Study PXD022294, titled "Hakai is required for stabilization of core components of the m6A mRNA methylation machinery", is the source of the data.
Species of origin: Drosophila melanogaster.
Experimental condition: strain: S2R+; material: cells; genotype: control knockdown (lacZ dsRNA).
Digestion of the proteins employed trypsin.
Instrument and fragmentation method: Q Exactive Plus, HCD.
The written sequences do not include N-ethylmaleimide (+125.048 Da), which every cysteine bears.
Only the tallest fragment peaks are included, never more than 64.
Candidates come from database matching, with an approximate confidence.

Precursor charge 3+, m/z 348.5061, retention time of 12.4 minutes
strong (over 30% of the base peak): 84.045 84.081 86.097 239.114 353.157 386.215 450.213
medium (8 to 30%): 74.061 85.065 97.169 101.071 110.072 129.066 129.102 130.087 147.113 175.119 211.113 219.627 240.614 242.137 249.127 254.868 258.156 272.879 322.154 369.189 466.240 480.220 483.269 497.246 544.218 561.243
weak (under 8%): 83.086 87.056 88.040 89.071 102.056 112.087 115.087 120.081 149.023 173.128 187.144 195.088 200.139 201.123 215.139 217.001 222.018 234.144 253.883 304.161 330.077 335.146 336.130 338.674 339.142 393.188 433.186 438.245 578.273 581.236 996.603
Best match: THNLQQM[Oxidation]R (0.99)
PTMs: oxidation on M7
Monoisotopic mass: 1042.4978 Da
Share of listed intensity explained: 54%
Backbone bonds with an ion: 6 of 7
Annotated peaks:
175.119  y1
322.154  y2
450.213  y3
578.273  y4
239.114  b2
353.157  b3
466.240  b4
258.156  y2-CH4SO
386.215  y3-CH4SO
433.186  y3-NH3
561.243  y4-NH3
335.146  b3-H2O
336.130  b3-NH3
74.061  a1
438.245  a4
84.045  imm Q-NH3
86.097  imm L/I
87.056  imm N
101.071  imm Q
110.072  imm H
112.087  imm R-NH3